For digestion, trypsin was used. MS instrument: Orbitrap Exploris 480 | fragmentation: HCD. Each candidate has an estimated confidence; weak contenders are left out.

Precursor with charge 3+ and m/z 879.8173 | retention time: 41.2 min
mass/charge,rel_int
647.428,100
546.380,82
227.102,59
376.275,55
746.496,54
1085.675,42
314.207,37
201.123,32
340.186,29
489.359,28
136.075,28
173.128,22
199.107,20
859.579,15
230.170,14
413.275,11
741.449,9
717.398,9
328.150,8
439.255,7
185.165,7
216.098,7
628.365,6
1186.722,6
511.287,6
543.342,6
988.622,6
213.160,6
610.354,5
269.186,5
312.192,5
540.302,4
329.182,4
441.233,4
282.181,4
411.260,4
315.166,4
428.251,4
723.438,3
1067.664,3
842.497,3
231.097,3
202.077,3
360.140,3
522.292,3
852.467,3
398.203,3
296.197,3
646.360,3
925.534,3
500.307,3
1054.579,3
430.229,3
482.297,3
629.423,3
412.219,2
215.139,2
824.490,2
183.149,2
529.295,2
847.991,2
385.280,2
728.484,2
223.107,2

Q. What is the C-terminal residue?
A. The residue is lysine (K).

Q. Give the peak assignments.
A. {"Y immonium": 136.08, "a2": 173.13, "int(IV-CO)": 185.17, "int(TP)": 199.11, "b2": 201.12, "int(IV)": 213.16, "int(LT)": 215.14, "int(SQ)": 216.10, "int(PE)": 227.10, "intact tag": 230.17, "int(TE)": 231.10, "b3-H2O": 296.20, "b3": 314.21, "int(VSQ)": 315.17, "int(TPE)": 328.15, "int(SQL)": 329.18, "int(PEI)": 340.19, "int(TEE)": 360.14, "y1": 376.28, "a4": 385.28, "b4": 413.28, "int(IVSQ)": 428.25, "int(SQLT)": 430.23, "int(PEIV)": 439.26, "int(TPEI)": 441.23, "b5-H2O": 482.30, "y2": 489.36, "b5": 500.31, "int(PEIVT)": 540.30, "y8++": 543.34, "y3": 546.38, "b6-H2O": 610.35, "b6": 628.37, "y4-H2O": 629.42, "y4": 647.43, "b7-H2O": 723.44, "y5-H2O": 728.48, "b7": 741.45, "y5": 746.50, "b8-H2O": 824.49, "b8": 842.50, "y6": 859.58, "b9-H2O": 925.53, "y7": 988.62, "b10-H2O": 1054.58, "y8-H2O": 1067.66, "y8": 1085.68, "y9": 1186.72}

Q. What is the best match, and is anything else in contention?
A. SLIVSQLTTEESYTPEIVTGLK(+229.16) (0.99)

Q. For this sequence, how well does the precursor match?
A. Against the calculated m/z of 879.8194, the error is -2.4 ppm.